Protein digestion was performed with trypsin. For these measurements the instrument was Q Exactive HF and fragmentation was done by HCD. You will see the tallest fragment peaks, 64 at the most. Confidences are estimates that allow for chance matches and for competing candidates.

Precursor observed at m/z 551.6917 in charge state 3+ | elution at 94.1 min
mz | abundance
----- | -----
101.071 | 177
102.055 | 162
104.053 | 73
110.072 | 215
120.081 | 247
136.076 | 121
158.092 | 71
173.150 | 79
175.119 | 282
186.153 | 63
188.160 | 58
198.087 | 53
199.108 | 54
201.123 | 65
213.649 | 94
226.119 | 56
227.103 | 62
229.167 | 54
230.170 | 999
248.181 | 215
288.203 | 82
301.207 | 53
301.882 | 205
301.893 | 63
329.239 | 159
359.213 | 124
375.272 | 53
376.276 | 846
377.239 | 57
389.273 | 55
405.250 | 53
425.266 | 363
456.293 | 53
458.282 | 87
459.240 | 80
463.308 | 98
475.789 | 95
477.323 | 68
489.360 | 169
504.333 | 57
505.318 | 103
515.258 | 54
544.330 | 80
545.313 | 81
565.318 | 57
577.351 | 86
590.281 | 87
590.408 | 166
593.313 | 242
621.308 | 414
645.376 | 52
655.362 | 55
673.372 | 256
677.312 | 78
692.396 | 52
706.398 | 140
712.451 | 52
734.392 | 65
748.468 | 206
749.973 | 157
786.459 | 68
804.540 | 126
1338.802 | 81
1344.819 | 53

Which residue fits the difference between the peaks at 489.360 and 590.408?
With a residue mass of 101.048, threonine (T) matches the gap of 101.048.

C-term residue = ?
Residue: lysine (K).

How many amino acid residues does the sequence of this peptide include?
Number of residues: 8.

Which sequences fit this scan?
1) [+229.1629]-FK[+229.1629]DTITLK[+229.1629] | almost certain

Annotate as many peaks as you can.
{"y1": 376.276, "y2": 489.360, "y3": 590.408, "y5": 804.540, "b1": 377.239, "b3++": 425.266, "b4++": 475.789, "imm(F)": 120.081, "tag ion": 230.170}

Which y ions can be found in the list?
y1, y2, y3 and y5.

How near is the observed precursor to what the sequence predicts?
The theoretical value, m/z 551.6900, yields a relative error of +3.1 ppm.

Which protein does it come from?
Titin (Ttn, A2ASS6), residues 23256 to 23263.